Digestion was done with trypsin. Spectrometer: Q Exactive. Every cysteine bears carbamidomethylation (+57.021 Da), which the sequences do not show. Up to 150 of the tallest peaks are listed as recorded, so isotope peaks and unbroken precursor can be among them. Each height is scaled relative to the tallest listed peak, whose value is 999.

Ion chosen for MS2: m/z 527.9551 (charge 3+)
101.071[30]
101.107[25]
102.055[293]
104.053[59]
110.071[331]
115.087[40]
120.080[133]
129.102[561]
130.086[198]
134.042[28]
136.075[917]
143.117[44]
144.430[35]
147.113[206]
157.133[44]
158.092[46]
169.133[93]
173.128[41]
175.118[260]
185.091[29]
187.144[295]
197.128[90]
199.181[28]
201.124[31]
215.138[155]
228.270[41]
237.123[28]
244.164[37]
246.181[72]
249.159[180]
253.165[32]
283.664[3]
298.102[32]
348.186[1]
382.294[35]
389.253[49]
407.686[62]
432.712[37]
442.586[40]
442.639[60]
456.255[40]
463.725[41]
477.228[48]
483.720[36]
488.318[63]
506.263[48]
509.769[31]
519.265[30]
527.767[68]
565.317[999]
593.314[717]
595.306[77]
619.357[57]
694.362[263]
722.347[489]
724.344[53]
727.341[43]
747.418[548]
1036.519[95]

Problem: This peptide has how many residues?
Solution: 14 residues in total.

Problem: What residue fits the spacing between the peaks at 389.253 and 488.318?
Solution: Measured gap 99.065 versus residue mass 99.068: a match to valine (V).

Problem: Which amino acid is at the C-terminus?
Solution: Arginine [R].

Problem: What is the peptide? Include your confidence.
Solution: {"LREGHEIGAMVTLR": 0.99}

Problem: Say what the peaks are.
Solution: 565.317 a5, 593.314 b5, 747.418 y7, 110.071 imm. H, 102.055 imm. E, 175.118 y1, 488.318 y4, 104.053 imm. M, 619.357 y5, 389.253 y3, 158.092 y1-17, 456.255 b4, 253.165 b2-17

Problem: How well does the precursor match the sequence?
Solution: The theoretical value, m/z 527.9558, yields a relative error of -1.4 ppm.